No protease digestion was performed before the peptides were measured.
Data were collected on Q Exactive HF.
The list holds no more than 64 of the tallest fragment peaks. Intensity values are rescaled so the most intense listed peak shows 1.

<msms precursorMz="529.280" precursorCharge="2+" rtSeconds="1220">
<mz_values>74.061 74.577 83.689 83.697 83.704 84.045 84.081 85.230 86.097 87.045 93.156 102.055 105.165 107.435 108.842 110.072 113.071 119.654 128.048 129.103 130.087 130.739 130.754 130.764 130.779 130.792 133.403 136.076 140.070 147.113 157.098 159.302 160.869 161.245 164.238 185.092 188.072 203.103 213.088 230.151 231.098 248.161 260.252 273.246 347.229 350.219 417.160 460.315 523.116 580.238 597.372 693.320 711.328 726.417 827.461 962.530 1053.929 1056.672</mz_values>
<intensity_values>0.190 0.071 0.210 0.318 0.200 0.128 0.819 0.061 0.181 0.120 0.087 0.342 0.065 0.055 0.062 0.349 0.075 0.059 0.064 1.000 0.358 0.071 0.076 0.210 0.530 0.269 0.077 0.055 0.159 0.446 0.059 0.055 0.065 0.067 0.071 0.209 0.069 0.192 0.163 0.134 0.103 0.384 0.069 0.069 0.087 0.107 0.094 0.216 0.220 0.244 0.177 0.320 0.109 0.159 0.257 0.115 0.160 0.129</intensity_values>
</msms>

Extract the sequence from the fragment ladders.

Neutral precursor mass: 1056.545 Da, from m/z 529.280 at charge 2+.

With water plus a proton (19.018) as the starting point, the y ladder from the C-terminus reads:
y1 147.113: +128.095 = K
y2 248.161: +101.048 = T
y3 347.229: +99.068 = V
y4 460.315: +113.086 = L/I
y5 597.372: +137.057 = H
y6 726.417: +129.045 = E
y7 827.461: +101.044 = T
What is left from the last y ion to MH+: 230.09 = a gap consistent with E + T, or M + V

b series, N-terminal end first, starting from the mass of a proton (1.007):
b2 231.098: +230.091 = a gap consistent with E + T, or M + V
b? 711.328: +480.230 = a stretch of undetermined residues
Between the last b ion and the whole peptide (MH+ - H2O): 328.21 = a stretch of undetermined residues

Result: [gap 230.091]TEHLVTK, incomplete where a mass is shown. I and L are not distinguished.

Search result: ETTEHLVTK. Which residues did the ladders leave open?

ET weighs 230.090, for the gap of 230.091.
The peptide's calculated mass is 1056.545 Da.

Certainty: almost certain, 99%
Peak assignments: 147.113 y(1) +K | 248.161 y(2) +T | 347.229 y(3) +V | 460.315 y(4) +L | 597.372 y(5) +H | 726.417 y(6) +E | 827.461 y(7) +T | 231.098 b(2) +ET | 711.328 b(6) | 129.103 y(1)-H2O | 130.087 y(1)-NH3 | 230.151 y(2)-H2O | 213.088 b(2)-H2O | 580.238 b(5)-H2O | 693.320 b(6)-H2O | 102.055 a(1) | 203.103 a(2) | 350.219 internal HLV | 74.061 imm T | 84.045 imm E-H2O | 84.081 imm K-NH3 | 86.097 imm L/I | 110.072 imm H